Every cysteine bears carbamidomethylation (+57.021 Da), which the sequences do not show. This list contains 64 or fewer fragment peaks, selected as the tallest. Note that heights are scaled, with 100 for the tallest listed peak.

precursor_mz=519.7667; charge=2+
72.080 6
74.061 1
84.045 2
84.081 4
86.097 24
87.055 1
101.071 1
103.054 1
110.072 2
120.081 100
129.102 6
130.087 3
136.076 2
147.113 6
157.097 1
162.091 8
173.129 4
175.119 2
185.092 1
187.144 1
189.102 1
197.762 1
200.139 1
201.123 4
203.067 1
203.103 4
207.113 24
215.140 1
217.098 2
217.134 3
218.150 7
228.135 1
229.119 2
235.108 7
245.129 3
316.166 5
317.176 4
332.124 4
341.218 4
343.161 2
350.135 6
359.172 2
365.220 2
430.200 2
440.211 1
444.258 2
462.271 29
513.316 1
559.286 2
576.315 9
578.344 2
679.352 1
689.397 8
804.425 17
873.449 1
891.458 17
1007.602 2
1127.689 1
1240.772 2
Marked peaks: 147.113 is y1 +K; 218.150 is y2 +A; 365.220 is y3 +F; 462.271 is y4 +P; 576.315 is y5 +N; 689.397 is y6 +L; 804.425 is y7 +D; 891.458 is y8 +S; 235.108 is b2 +FS; 350.135 is b3 +D; 129.102 is y1-H2O; 130.087 is y1-NH3; 200.139 is y2-H2O; 201.123 is y2-NH3; 444.258 is y4-H2O; 559.286 is y5-NH3; 873.449 is y8-H2O; 217.098 is b2-H2O; 332.124 is b3-H2O; 207.113 is a2; 203.067 is int(SD); 217.134 is int(PF-CO); 228.135 is int(LN); 229.119 is int(DL); 245.129 is int(PF); 316.166 is int(PFA); 343.161 is int(DLN); 359.172 is int(NPF); 440.211 is int(DLNP); 84.081 is imm. K-NH3; 86.097 is imm. L/I; 87.055 is imm. N; 120.081 is imm. F
Proposed sequence: FSDLNPFAK - 99%
PTMs: none
Intensity explained: 83%
Bonds covered: 8 of 8
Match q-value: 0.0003
Protein: ATP synthase F0 (SMACR_00759, A0A8S8ZV72)
Protein's organism: Sordaria macrospora
Measured neutral mass: 1037.519 Da
Cleavage: one end was not made by the enzyme
Residues the ladder does not order: none

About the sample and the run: Derived from Sordaria macrospora. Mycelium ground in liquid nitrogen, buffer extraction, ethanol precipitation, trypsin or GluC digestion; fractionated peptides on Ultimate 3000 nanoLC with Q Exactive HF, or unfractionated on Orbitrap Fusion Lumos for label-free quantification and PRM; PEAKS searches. Conditions of this sample: strain: R19027 (wild type); genotype: wild type; genome: PRJNA391581; material: mycelium; time: 7 days; medium: BMM liquid medium; method: trypsin digestion, pH 8. For digestion, trypsin was used.